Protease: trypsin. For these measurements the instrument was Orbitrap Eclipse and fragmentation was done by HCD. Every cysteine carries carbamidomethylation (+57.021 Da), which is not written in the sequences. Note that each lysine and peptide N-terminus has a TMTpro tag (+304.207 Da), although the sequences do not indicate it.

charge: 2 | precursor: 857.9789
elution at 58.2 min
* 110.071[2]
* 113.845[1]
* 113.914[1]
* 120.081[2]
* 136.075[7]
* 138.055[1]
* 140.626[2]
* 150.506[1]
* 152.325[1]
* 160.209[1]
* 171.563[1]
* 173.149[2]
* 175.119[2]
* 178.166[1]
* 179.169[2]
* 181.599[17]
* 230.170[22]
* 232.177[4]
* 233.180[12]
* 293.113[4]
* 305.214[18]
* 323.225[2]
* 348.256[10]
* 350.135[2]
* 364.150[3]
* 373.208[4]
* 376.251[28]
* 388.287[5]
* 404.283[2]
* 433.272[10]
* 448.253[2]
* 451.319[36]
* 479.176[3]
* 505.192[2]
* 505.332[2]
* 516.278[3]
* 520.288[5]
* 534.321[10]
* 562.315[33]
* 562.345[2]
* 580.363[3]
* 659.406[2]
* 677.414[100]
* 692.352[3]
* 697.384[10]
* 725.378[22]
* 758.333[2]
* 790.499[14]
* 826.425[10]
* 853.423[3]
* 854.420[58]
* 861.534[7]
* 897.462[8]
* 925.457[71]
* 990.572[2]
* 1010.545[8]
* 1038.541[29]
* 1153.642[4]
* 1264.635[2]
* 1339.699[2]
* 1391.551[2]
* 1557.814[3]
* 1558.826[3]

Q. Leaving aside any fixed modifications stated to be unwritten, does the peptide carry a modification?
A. No, none.

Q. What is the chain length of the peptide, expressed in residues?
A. The peptide has 10 residues.

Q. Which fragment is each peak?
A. 451.319: y(1); 580.363: y(2); 677.414: y(3); 790.499: y(4); 861.534: y(5); 990.572: y(6); 1153.642: y(7); 1339.699: y(9); 376.251: b(1); 433.272: b(2); 562.315: b(3); 725.378: b(4); 854.420: b(5); 925.457: b(6); 1038.541: b(7); 1264.635: b(9); 659.406: y(3)-H2O; 348.256: a(1); 534.321: a(3); 697.384: a(4); 826.425: a(5); 897.462: a(6); 1010.545: a(7); 293.113: int(EY); 350.135: int(GEY); 364.150: int(YEA); 479.176: int(GEYE); 136.075: Imm-Y; 305.214: tag ion

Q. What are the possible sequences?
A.
* AGEYEALPEK - very strong

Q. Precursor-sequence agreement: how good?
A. Taking 857.9790 as the calculated m/z, the error equals -0.1 ppm.

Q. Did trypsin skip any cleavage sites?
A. The peptide contains none.